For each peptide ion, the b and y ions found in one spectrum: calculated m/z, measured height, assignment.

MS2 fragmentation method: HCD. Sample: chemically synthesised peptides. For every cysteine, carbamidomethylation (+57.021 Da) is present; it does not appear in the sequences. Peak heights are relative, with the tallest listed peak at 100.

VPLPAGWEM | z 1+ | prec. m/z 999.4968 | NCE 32
[197.128, 17] "b2"|[279.101, 9] "y2"|[310.213, 6] "b3"|
[407.265, 8] "b4"|[478.302, 9] "b5"|[535.324, 7] "b6"|
[690.292, 100] "y6"|[721.403, 9] "b7"|[803.376, 9] "y7"|
[850.446, 8] "b8"|[900.428, 12] "y8"

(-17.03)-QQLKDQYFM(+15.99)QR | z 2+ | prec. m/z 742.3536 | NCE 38
[175.119, 52] "y1"|[240.098, 100] "b2"|[303.178, 35] "y2"|
[353.182, 16] "b3"|[450.213, 20] "y3"|[481.277, 5] "b4"|
[566.266, 15] "y8(2+)"|[596.304, 60] "b5"|[597.281, 30] "y4"|
[622.808, 3] "y9(2+)"|[724.362, 14] "b6"|[760.345, 27] "y5"|
[887.426, 8] "b7"|[888.403, 29] "y6"|[1003.430, 47] "y7"|
[1131.525, 6] "y8"

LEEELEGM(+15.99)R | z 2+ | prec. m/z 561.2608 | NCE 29
[175.119, 11] "y1"|[243.134, 89] "b2"|[311.155, 4] "y5(2+)"|
[372.177, 18] "b3"|[379.176, 40] "y3"|[501.219, 13] "b4"|
[508.218, 43] "y4"|[621.302, 31] "y5"|[750.345, 34] "y6"|
[879.388, 100] "y7"|[1008.430, 23] "y8"

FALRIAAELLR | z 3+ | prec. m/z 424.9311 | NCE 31
[175.119, 17] "y1"|[219.113, 7] "b2"|[244.653, 3] "b4(2+)"|
[288.203, 7] "y2"|[336.713, 1] "b6(2+)"|[401.287, 13] "y3"|
[471.298, 8] "y8(2+)"|[488.298, 5] "b4"|[527.840, 74] "y9(2+)"|
[530.330, 10] "y4"|[563.359, 100] "y10(2+)"|[601.382, 14] "b5"|
[672.404, 9] "y6"|[743.456, 4] "b7"|[785.488, 4] "y7"|
[872.499, 2] "b8"

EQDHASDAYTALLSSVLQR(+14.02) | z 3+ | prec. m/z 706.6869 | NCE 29
[189.135, 8] "y1"|[317.193, 15] "y2"|[408.751, 2] "y7(2+)"|
[430.277, 23] "y3"|[509.199, 3] "b9(2+)"|[529.346, 15] "y4"|
[559.723, 22] "b10(2+)"|[595.241, 30] "b11(2+)"|[616.378, 37] "y5"|
[651.784, 16] "b12(2+)"|[703.410, 100] "y6"|[708.326, 7] "b13(2+)"|
[751.842, 2] "b14(2+)"|[783.290, 3] "b7"|[816.494, 51] "y7"|
[854.328, 12] "b8"|[929.578, 16] "y8"|[1000.615, 5] "y9"|
[1017.391, 13] "b9"|[1118.438, 3] "b10"|[1189.476, 27] "b11"|
[1302.560, 10] "b12"

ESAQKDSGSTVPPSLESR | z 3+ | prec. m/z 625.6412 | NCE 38
[175.119, 9] "y1"|[217.082, 3] "b2"|[262.151, 17] "y2"|
[344.685, 23] "y6(2+)"|[391.194, 3] "y3"|[393.211, 51] "y7(2+)"|
[416.178, 3] "b4"|[504.278, 6] "y4"|[591.310, 19] "y5"|
[659.299, 4] "b6"|[686.323, 2] "b14(2+)"|[688.362, 59] "y6"|
[746.332, 2] "b7"|[785.415, 100] "y7"|[803.353, 3] "b8"|
[884.484, 2] "y8"|[890.385, 2] "b9"|[991.433, 4] "b10"

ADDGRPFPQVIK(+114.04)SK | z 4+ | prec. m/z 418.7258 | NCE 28
[147.113, 6] "y1"|[187.071, 15] "b2"|[234.145, 19] "y2"|
[295.187, 7] "y4(2+)"|[302.098, 3] "b3"|[306.640, 1] "b6(2+)"|
[380.175, 14] "b7(2+)"|[428.701, 18] "b8(2+)"|[457.277, 8] "y7(2+)"|
[476.283, 100] "y3"|[492.730, 35] "b9(2+)"|[515.221, 6] "b5"|
[542.265, 8] "b10(2+)"|[589.367, 73] "y4"|[612.274, 1] "b6"|
[685.899, 2] "y11(2+)"|[688.435, 25] "y5"|[759.342, 40] "b7"|
[816.494, 4] "y6"|[984.453, 17] "b9"

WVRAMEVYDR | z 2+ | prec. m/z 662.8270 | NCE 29
[175.119, 100] "y1"|[286.155, 3] "b2"|[290.146, 3] "y2"|
[442.256, 11] "b3"|[453.209, 5] "y3"|[520.253, 10] "y8(2+)"|
[552.278, 23] "y4"|[681.320, 6] "y5"|[773.376, 30] "b6"|
[812.361, 12] "y6"|[872.445, 22] "b7"|[883.398, 28] "y7"|
[1035.508, 10] "b8"|[1150.535, 91] "b9"

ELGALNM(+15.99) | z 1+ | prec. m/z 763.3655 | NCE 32
[166.053, 41] "y1"|[243.134, 8] "b2"|[280.096, 100] "y2"|
[300.155, 22] "b3"|[371.193, 37] "b4"|[393.180, 26] "y3"|
[484.277, 7] "b5"

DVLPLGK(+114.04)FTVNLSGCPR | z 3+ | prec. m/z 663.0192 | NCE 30
[175.119, 2] "y1"|[215.103, 72] "b2"|[272.172, 7] "y2"|
[288.632, 1] "y5(2+)"|[328.187, 12] "b3"|[345.174, 1] "y6(2+)"|
[402.195, 1] "y7(2+)"|[425.239, 3] "b4"|[432.202, 3] "y3"|
[489.224, 27] "y4"|[543.303, 2] "b9(2+)"|[576.256, 64] "y5"|
[689.340, 22] "y6"|[696.856, 4] "y11(2+)"|[725.367, 11] "y12(2+)"|
[781.909, 8] "y13(2+)"|[803.383, 36] "y7"|[830.435, 100] "y14(2+)"|
[886.977, 11] "y15(2+)"|[902.451, 10] "y8"|[1003.499, 15] "y9"|
[1085.599, 3] "b9"|[1150.567, 16] "y10"|[1392.705, 1] "y11"|
[1449.727, 4] "y12"